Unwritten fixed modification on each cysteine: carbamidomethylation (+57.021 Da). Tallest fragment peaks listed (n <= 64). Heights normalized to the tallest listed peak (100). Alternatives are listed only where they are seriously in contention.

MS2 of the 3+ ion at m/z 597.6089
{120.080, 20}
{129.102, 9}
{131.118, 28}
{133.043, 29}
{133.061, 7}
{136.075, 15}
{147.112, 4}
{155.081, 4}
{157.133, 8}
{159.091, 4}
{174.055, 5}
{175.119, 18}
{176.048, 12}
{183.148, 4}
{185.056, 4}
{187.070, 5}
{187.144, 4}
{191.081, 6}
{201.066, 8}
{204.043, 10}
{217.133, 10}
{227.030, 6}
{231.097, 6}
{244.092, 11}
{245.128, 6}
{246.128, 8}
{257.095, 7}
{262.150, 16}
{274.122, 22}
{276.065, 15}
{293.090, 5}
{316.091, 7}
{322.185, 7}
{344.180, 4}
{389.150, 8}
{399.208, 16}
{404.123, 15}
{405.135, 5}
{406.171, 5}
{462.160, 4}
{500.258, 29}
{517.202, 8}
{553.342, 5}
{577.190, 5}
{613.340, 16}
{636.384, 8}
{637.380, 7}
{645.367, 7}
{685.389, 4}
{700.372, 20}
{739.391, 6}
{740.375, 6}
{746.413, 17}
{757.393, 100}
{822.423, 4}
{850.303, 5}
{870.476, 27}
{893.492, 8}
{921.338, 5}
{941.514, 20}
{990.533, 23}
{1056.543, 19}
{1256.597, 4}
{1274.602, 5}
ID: ICDQW[+31.9898]DALGSLTHSR
ID confidence: 0.90
Modifications: dioxidation on W5; Formula: C74H115N23O27S; Error: -0.3 ppm; Cleavages seen: 13 of 14; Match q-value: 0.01; Protein: Alpha-actinin-4 (ACTN4, O43707); Position in protein: 498-512; Measured neutral mass: 1789.805 Da; Order taken from the database: I1-C2
Peak identities: 757.393 is y7, 500.258 is y4, 133.043 is imm C(cam), 870.476 is y8, 274.122 is b2, 941.514 is y9, 700.372 is y6, 1056.543 is y10, 175.119 is y1, 399.208 is y3, 613.340 is y5, 262.150 is y2, 404.123 is int CDQ, 276.065 is int CD, 244.092 is int DQ, 246.128 is a2, 517.202 is b4, 389.150 is b3, 577.190 is int DQW[+31.9898]D, 1274.602 is y11, 850.303 is b6, 921.338 is b7, 187.070 is int DA, 1256.597 is y11-H2O, 159.091 is imm W, 462.160 is int DQW[+31.9898]

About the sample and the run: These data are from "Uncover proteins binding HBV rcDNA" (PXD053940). Sample origin: Homo sapiens. Recorded for this sample: strain: HepG2-NTCP-K7; material: cell extract; time: 5 min; extract: streptavidin bead pull-down, urea elution. The protein sample was treated with trypsin for digestion. Mass spectrometer: Orbitrap Exploris 480. Fragmentation method: HCD.